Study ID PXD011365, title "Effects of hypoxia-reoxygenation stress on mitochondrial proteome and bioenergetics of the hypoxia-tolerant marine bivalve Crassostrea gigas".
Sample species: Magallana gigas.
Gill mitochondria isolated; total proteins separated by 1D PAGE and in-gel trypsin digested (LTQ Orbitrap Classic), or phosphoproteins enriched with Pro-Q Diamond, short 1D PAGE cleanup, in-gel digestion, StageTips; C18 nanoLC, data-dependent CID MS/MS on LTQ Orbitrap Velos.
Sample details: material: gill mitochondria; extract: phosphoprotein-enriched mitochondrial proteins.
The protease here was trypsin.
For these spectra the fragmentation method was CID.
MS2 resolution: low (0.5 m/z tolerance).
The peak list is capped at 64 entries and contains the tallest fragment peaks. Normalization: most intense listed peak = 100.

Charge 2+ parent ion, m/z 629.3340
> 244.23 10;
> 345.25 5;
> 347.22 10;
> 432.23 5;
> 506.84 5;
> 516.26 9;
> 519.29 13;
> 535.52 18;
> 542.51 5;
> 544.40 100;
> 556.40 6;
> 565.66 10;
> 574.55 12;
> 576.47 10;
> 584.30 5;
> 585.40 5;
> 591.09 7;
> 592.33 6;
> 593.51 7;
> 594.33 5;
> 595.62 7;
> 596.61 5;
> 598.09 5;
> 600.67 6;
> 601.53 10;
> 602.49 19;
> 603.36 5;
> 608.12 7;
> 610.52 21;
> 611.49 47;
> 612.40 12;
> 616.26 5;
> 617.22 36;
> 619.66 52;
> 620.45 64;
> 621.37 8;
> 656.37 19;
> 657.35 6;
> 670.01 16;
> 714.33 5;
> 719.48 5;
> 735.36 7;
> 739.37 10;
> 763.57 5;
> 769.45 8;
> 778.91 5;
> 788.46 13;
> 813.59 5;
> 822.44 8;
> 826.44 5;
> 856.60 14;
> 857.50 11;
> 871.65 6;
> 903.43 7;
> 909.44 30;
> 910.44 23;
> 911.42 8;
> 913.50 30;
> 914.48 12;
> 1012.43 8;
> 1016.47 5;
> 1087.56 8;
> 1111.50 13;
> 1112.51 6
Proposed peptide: GLC[Propionamide]GSIHSSVVK
Estimated confidence: 0.75
Could also be: -
Observed mass: 1256.653 Da
Peak labels: 544.40 [y10(2+)], 620.45 [precursor-H2O(2+)], 913.50 [y9 or b9], 656.37 [y6], 602.49 [b6], 535.52 [y10-H2O(2+)], 856.60 [y8], 519.29 [y5], 1111.50 [b11], 739.37 [b7], 1012.43 [b10], 1087.56 [y10], 769.45 [y7], 1112.51 [b11 isotope], 657.35 [y6 isotope], 584.30 [b6-H2O], 432.23 [y4], 603.36 [b6 isotope], 826.44 [b8]